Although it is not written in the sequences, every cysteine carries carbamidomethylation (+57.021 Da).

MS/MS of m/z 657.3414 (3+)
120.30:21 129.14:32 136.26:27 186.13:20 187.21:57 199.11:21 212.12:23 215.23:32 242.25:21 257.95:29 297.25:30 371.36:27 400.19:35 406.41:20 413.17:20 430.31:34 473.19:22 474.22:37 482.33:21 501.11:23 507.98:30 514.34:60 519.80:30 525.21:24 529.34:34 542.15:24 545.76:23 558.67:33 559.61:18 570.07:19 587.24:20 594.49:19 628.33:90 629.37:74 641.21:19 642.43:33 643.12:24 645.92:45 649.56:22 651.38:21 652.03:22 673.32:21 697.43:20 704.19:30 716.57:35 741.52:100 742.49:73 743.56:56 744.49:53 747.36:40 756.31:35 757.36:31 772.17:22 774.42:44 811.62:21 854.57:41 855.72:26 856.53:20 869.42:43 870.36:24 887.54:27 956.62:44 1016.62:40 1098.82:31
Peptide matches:
#1 [+43.0058]-EYHLSTIQTILNTHTR (60%)
#2 none of these (40%)
Neutral mass: 1969.002 Da
Peak annotations: Y immonium at 136.26, y4²⁺ at 257.95, y6²⁺ at 371.36, y3 at 413.17, b3 at 473.19, y4 at 514.34, y14³⁺ at 545.76, b9²⁺ at 558.67, y5 at 628.33, y11²⁺ at 649.56, precursor-H2O³⁺ at 651.38, b5 at 673.32, y6 at 741.52, b6 at 774.42, y7 at 854.57, y7 13C at 855.72, b7 at 887.54

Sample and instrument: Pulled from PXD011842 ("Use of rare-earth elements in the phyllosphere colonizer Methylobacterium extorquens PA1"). The sample was prepared from Methylorubrum extorquens PA1. The sample: strain: PA1; material: bacterial cells. The proteins underwent trypsin digestion. Measured on Orbitrap Fusion (HCD). MS2 resolution: low (0.5 m/z tolerance).